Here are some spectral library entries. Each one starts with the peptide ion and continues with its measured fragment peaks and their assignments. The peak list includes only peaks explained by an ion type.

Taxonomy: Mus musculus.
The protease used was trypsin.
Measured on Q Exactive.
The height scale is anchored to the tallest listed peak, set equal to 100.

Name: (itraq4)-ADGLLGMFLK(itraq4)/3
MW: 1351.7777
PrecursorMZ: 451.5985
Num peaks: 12
104.053 16 imm(M)
120.081 100 imm(F)
145.108 28 intact tag
291.215 95 y1
331.173 9 b2
388.195 30 b3
404.299 70 y2
473.284 45 a4
501.279 57 b4
551.368 31 y3
614.363 13 b5
671.384 34 b6
Match probability: 0.99

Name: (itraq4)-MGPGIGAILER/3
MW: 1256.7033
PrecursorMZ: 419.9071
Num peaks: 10
102.055 5 imm(E)
145.108 36 intact tag
158.092 15 y1-NH3
175.119 100 y1
304.162 5 y2
417.245 16 y3
487.245 18 b4
530.329 7 y4
657.351 5 b6
658.393 8 y6
Match probability: 0.99

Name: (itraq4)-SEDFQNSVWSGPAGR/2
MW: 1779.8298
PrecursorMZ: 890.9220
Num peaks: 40
112.087 4 imm(R-NH3)
120.081 4 imm(F)
145.109 22 intact tag
155.081 4 internal GP
158.093 10 y1-NH3
159.092 10 imm(W)
169.097 4 internal PA
175.119 23 y1
204.146 10 a1
226.118 9 internal GPA
232.141 22 b1
242.113 4 internal SGP
274.121 7 internal WS
283.139 7 internal GPAG
286.151 4 y3-NH3
313.150 5 internal SGPA
333.189 7 a2
361.184 17 b2
383.204 14 y4-NH3
400.229 12 y4
440.224 14 y5-NH3
457.251 14 y5
458.200 6 b3-H2O
476.211 100 b3
527.257 4 y6-NH3
544.284 18 y6
595.288 11 a4
623.280 20 b4
713.338 5 y7-NH3
730.362 21 y7
751.339 18 b5
829.432 9 y8
865.379 7 b6
916.468 13 y9
934.402 11 b7-H2O
952.411 6 b7
1030.509 17 y10
1141.538 8 y11-NH3
1158.564 7 y11
1305.632 15 y12
Match probability: 0.99

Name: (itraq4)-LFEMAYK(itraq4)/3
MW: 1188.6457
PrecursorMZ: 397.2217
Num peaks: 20
102.055 7 imm(E)
104.053 25 imm(M)
120.081 9 imm(F)
136.076 64 imm(Y)
145.108 27 intact tag
227.643 2 y2²⁺
230.198 13 a1
258.193 32 b1
274.188 2 y1-NH3
277.118 2 internal FE
291.215 100 y1
377.266 3 a2
405.262 17 b2
436.271 2 y2-H2O
454.278 74 y2
506.309 19 a3
525.316 23 y3
534.304 82 b3
637.349 4 a4
665.345 9 b4
Match probability: 0.99